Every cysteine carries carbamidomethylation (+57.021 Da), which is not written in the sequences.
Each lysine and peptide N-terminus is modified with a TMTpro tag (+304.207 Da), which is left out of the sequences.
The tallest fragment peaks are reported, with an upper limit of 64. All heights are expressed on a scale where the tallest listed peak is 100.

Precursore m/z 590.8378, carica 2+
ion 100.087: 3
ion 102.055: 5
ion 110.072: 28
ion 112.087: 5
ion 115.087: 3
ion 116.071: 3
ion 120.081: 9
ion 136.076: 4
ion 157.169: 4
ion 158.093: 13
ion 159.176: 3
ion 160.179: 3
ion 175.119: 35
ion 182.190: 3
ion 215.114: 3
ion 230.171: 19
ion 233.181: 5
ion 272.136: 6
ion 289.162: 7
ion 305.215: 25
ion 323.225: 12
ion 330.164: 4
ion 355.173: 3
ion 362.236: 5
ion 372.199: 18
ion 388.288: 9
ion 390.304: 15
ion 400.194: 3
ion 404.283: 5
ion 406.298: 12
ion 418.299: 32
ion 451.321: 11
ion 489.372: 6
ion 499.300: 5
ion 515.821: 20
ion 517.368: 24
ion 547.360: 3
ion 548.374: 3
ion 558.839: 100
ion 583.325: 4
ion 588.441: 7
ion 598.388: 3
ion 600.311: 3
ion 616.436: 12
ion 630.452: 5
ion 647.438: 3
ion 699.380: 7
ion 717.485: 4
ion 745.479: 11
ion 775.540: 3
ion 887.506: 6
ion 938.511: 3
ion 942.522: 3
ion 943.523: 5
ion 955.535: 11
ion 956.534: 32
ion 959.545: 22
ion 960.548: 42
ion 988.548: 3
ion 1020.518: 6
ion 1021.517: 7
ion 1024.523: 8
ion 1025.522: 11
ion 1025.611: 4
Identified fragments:
102.055: immonium E
112.087: immonium R-NH3
158.093: y1-NH3
175.119: y1
215.114: y2-NH3
272.136: y3-NH3
289.162: y3
305.215: cleaved tag
372.199: y4-CH4SO
390.304: a1
418.299: b1
489.372: a2
517.368: b2
558.839: precursor-CH4SO^2
588.441: a3
600.311: y6-CH4SO
616.436: b3
699.380: y7-CH4SO
717.485: a4
745.479: b4
988.548: b7-H2O
Ranking:
1. LVVEM[Oxidation]GGR	99%
Modifications: oxidation on M5
Chemical formula: C44[13C]7H90N12[15N]2O15S
Calculated monoisotopic mass: 1179.6606 Da
Precursor mass error: +0.3 ppm
Matched intensity: 49%
Cleavages seen: 6 of 7
Species: Homo sapiens
Residues whose order the peaks leave open: none

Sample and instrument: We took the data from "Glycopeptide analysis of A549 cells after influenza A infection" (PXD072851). Enzyme used for proteolysis: trypsin. The experiment used HCD for fragmentation.